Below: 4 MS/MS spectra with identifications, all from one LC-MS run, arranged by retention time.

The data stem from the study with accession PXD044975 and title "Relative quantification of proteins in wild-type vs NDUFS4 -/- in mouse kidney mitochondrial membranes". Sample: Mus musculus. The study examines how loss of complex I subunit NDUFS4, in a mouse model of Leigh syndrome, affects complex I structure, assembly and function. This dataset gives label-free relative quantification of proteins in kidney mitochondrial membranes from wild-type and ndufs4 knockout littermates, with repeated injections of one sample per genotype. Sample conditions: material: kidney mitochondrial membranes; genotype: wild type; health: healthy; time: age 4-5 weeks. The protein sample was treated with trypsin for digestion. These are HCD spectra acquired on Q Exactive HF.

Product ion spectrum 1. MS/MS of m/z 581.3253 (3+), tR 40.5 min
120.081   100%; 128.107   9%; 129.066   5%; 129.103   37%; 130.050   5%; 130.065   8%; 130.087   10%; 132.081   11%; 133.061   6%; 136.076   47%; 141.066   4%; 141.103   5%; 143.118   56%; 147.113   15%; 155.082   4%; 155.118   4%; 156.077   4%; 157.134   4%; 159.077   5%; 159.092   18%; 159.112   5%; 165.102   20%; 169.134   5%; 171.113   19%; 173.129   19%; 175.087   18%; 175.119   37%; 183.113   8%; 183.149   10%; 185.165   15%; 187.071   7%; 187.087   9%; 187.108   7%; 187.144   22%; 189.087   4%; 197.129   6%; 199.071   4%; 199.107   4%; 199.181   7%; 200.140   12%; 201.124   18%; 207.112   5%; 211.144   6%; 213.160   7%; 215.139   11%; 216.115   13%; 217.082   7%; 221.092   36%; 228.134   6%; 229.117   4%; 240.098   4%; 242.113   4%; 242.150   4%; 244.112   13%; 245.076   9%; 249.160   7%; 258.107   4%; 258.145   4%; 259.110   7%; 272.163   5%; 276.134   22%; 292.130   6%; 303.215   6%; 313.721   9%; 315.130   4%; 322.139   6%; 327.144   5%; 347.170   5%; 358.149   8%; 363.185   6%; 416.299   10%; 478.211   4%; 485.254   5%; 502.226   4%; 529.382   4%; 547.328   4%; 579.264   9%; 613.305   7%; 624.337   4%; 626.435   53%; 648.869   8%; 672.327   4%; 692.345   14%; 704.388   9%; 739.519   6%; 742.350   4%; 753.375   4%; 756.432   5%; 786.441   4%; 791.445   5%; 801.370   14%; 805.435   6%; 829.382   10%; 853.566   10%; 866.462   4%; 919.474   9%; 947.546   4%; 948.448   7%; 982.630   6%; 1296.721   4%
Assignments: y1 +R (175.119); y2 +K (303.215); y3 +L (416.299); y4 +I (529.382); y5 +P (626.435); y5²⁺ (313.721); y6 +L (739.519); y7 +N (853.566); y11 (1296.721); y11²⁺ (648.869); b2 +AV (171.113); y3-NH3²⁺ (200.140); y9-NH3²⁺ (547.328); y12-NH3²⁺ (704.388); b7-H2O (742.350); a2 (143.118); int. QAN(deam) (315.130); int. FQA (347.170); Imm-F (120.081)
Putative peptide: AVFQAN(deam)QENLPILKR
Chance of being right: 0.85
Close rivals: AVFQANQ(deam)ENLPILKR (0.05)
Localization is not certain.

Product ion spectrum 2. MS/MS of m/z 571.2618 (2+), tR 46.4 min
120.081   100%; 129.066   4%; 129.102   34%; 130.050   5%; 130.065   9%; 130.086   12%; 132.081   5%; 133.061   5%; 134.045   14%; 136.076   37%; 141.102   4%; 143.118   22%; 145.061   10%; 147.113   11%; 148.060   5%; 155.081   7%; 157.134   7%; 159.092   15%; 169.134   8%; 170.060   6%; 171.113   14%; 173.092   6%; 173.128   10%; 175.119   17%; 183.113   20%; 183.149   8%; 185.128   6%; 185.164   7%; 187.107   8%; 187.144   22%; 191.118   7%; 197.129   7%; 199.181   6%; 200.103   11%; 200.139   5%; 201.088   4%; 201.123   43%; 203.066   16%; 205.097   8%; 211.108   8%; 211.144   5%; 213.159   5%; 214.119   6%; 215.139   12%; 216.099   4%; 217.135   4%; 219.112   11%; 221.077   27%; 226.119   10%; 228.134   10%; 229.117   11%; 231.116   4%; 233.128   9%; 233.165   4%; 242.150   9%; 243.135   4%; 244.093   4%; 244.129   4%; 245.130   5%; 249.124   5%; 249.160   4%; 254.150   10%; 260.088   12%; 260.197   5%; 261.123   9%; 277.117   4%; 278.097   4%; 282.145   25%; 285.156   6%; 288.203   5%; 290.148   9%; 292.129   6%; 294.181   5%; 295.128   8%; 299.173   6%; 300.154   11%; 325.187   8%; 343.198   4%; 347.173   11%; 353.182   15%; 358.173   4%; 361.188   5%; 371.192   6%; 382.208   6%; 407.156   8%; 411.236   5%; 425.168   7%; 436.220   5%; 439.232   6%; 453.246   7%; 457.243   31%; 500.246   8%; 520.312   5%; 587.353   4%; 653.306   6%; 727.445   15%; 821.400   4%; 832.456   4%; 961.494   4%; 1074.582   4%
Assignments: y1 +D (134.045); y2 +S (221.077); y3 +G (278.097); y4 +F (425.168); b2 +EV (229.117); b3 +A (300.154); b4 +A (371.192); y2-H2O (203.066); y3-H2O (260.088); y4-H2O (407.156); b2-H2O (211.108); b3-H2O (282.145); b4-H2O (353.182); b5-H2O (500.246); a2 (201.123); a4 (343.198); int. VAA (242.150); int. AAF (290.148); int. FGS (292.129); int. FAQ (347.173); int. AAFA (361.188); Imm-F (120.081)
Putative peptide: EVAAFAQFGSD
Chance of being right: 0.99

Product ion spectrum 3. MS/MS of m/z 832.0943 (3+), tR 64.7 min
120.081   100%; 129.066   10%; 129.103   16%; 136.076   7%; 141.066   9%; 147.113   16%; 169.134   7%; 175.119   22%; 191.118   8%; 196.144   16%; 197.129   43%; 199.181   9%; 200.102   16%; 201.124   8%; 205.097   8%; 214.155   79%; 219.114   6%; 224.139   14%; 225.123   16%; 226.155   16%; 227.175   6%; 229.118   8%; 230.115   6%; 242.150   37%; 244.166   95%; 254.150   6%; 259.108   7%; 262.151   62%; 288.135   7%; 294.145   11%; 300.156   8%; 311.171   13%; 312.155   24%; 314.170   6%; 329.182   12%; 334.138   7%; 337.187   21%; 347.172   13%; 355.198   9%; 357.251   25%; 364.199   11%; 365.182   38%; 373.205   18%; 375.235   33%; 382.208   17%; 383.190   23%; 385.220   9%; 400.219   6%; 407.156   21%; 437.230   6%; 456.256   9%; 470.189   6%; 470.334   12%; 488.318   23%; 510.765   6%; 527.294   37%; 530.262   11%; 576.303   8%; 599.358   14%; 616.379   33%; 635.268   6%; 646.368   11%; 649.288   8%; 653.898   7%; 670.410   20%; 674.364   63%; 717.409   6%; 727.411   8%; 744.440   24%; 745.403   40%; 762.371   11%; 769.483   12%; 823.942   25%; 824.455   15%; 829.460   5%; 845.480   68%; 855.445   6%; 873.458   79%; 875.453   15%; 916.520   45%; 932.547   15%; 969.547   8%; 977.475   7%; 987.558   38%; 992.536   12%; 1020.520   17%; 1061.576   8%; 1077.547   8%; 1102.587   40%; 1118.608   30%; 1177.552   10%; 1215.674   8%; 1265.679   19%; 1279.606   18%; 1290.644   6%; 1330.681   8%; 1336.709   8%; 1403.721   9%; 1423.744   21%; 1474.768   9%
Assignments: y1 +R (175.119); y2 +S (262.151); y3 +L (375.235); y4 +L (488.318); y5 +Q (616.379); y6 +Q (744.440); y7 +T (845.480); y8 +A (916.520); y9 +A (987.558); y10 +D (1102.587); y11 +L (1215.674); y12 +D (1330.681); y14 +GS (1474.768); y16²⁺ +QF (875.453); b3 +REV (385.220); b4 +A (456.256); b5 +A (527.294); b6 +F (674.364); b7 +A (745.403); b7²⁺ (373.205); b8 +Q (873.458); b8²⁺ (437.230); b9 +F (1020.520); b9²⁺ (510.765); b10 +G (1077.547); b12 +SD (1279.606); y5-NH3 (599.358); y6-NH3 (727.411); y9-H2O (969.547); b7-H2O²⁺ (364.199); b8-H2O (855.445); a6 (646.368); a7 (717.409); a9 (992.536); int. AF-CO (191.118); int. LL-CO (199.181); int. AQ (200.102); int. LS (201.124); int. FG (205.097); int. QL-CO (214.155); int. AF (219.114); int. LL (227.175); int. EV (229.118); int. TQ (230.115); int. QL (242.150); int. EVA (300.156); int. FAQ (347.172); int. FGSD (407.156); Imm-F (120.081)
Putative peptide: REVAAFAQFGSDLDAATQQLLSR
Chance of being right: 0.99

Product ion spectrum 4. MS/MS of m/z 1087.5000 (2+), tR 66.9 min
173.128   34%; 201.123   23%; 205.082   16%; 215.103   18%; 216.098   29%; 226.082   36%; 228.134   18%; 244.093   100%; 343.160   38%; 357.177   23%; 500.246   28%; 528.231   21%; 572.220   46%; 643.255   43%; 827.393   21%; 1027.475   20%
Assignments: y2 +DA (205.082); b2 +SL (201.123); b5 +GQN (500.246); b8 +PTE (827.393); b10 +AE (1027.475); a2 (173.128); int. NEV (343.160); int. LQD (357.177); int. PTEAE (528.231)
Putative peptide: SLGQNPTEAELQDMINEVDA
Chance of being right: 0.90